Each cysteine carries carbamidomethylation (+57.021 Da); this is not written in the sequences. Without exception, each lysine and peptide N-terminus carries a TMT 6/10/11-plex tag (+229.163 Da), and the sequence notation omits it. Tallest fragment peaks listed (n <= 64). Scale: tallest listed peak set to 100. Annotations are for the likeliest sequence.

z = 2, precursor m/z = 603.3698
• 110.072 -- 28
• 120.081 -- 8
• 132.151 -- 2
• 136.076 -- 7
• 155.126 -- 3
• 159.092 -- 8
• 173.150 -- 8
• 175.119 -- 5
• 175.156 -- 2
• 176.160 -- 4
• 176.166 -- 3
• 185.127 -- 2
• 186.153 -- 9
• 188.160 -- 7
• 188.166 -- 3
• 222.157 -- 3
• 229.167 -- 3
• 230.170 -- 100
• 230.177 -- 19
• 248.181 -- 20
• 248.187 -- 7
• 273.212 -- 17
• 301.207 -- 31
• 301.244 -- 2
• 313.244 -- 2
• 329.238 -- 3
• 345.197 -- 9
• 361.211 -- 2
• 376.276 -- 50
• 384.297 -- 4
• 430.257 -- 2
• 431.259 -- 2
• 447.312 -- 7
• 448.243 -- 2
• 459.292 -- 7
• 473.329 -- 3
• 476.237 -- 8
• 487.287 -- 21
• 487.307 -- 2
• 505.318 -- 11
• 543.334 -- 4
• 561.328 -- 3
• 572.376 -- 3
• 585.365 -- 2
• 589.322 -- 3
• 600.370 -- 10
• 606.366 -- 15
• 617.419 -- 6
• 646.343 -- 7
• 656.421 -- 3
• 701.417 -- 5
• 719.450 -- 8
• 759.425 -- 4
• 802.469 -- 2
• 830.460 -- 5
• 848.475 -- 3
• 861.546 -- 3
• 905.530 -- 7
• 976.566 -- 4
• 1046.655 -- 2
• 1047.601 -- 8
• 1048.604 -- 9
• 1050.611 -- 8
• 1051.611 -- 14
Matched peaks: intact tag at 230.170; y1 at 376.276; b1 at 345.197; b2 at 476.237; b4 at 646.343; y2 at 447.312; y4 at 617.419; b6 at 830.460; b5 at 759.425; b3 at 589.322; a3 at 561.328; y6 at 861.546; a2 at 448.243; a6 at 802.469
Peptide: DMIGIAK (99%)
Molecular formula: C48[13C]8H98N10[15N]2O14S
Calculated mass: 1204.7255 Da
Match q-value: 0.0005
Protein match: ATP-dependent RNA helicase DDX42 (DDX42, Q86XP3)
Species: Homo sapiens
Neutral mass: 1204.725 Da
Stretches of unproven order: none

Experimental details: Sample species: Homo sapiens. Digest: trypsin. Recorded with HCD fragmentation (instrument: Q Exactive HF).